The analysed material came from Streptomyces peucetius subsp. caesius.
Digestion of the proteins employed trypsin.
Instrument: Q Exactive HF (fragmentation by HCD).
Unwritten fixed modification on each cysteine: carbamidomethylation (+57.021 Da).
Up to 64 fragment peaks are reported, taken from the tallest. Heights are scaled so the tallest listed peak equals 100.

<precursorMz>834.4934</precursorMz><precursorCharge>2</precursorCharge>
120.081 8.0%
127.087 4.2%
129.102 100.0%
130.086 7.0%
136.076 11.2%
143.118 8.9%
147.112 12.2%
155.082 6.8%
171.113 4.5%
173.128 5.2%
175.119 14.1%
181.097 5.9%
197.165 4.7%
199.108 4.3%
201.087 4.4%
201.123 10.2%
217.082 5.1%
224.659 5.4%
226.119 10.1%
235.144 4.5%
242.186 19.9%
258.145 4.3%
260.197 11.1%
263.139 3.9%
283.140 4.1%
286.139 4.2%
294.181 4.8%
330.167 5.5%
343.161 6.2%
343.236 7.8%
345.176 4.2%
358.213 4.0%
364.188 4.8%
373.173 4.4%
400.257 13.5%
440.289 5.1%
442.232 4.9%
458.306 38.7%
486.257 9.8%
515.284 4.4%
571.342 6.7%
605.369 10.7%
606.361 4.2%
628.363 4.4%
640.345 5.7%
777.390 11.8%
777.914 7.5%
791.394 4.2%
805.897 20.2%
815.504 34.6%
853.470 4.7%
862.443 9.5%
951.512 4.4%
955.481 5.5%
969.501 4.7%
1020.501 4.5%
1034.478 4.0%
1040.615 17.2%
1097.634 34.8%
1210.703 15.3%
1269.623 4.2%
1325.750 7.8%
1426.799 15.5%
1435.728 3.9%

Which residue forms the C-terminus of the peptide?
K, lysine.

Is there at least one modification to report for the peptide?
No, none.

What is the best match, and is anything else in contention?
IKTDIGPQPLFPTLK, probability 0.99

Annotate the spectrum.
ion	m/z
F immonium	120.081
int(GP-CO)	127.087
y1-H2O	129.102
y1-NH3	130.086
int(IG-CO)	143.118
y1	147.112
int(GP)	155.082
int(IG)	171.113
int(PT-H2O)	181.097
int(PT)	199.108
int(TD)	217.082
int(PQ)	226.119
b2	242.186
y2	260.197
int(GPQ)	283.140
int(DIG)	286.139
int(TDI)	330.167
b3	343.236
int(KTD)	345.176
int(PLF)	358.213
y4-H2O	440.289
y4	458.306
b5	571.342
y5	605.369
b6	628.363
y7	815.504
b8	853.470
y9	1040.615
y10	1097.634
b11	1210.703
y12	1325.750
y13	1426.799

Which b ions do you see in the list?
b2, b3, b5, b6, b8 and b11.